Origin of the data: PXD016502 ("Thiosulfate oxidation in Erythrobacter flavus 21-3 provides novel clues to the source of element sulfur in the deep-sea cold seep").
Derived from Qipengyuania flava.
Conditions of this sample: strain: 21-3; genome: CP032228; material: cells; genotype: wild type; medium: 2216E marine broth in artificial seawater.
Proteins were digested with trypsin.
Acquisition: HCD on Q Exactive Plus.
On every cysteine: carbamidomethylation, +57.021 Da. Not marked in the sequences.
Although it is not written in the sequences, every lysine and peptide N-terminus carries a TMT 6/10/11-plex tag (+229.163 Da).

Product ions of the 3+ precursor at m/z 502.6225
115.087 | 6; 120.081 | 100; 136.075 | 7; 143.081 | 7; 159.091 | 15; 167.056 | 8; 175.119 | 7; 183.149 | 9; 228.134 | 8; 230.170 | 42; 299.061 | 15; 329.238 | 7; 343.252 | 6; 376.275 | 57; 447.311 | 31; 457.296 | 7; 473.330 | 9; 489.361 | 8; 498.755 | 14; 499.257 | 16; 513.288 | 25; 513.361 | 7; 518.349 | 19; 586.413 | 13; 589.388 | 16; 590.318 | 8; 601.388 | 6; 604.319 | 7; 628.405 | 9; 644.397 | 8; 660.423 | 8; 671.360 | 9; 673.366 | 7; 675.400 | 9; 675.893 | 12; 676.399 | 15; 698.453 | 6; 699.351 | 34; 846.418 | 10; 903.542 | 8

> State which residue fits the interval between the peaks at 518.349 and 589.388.
The gap amounts to 71.039; the matching residue is alanine (A) at residue mass 71.037.

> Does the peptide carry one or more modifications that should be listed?
No, none.

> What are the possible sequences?
GPEWFAAAAK
Match confidence: confident, 99%

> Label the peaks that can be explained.
115.09 AA-CO internal, 120.08 imm. F, 143.08 AA internal, 159.09 imm. W, 230.17 cleaved tag, 376.28 y1, 447.31 y2, 513.29 b3, 518.35 y3, 589.39 y4, 660.42 y5